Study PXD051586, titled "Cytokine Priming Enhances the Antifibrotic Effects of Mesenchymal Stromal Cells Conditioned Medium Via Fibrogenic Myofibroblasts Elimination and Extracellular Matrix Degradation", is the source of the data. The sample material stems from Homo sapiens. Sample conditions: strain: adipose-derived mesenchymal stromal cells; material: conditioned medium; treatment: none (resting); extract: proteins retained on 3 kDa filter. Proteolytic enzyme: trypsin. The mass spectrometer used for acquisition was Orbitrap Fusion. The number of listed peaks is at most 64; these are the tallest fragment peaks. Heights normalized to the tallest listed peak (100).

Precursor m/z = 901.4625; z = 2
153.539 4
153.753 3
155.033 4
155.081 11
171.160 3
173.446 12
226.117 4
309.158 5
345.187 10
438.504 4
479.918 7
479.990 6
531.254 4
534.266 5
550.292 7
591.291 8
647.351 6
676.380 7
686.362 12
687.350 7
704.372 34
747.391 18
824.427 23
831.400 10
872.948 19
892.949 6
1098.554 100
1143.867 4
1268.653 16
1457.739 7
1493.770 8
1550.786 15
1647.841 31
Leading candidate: GPPGPQGLPGLAGTAGEP[+15.9949]GR
Conf.: moderate, 70%
Alternative assignments: something unlisted [very low, 30%]
Labelled peaks:
- b2, 155.081
- PQ internal, 226.117
- b4, 309.158
- y3, 345.187
- y5, 531.254
- b6, 534.266
- b7, 591.291
- a8, 676.380
- b8-18, 686.362
- b8-17, 687.350
- b8, 704.372
- y16(2+), 747.391
- y18(2+), 824.427
- y9, 831.400
- y19(2+), 872.948
- prec-17(2+), 892.949
- y12, 1098.554
- y14, 1268.653
- b17, 1457.739
- y16, 1493.770
- y17, 1550.786
- y18, 1647.841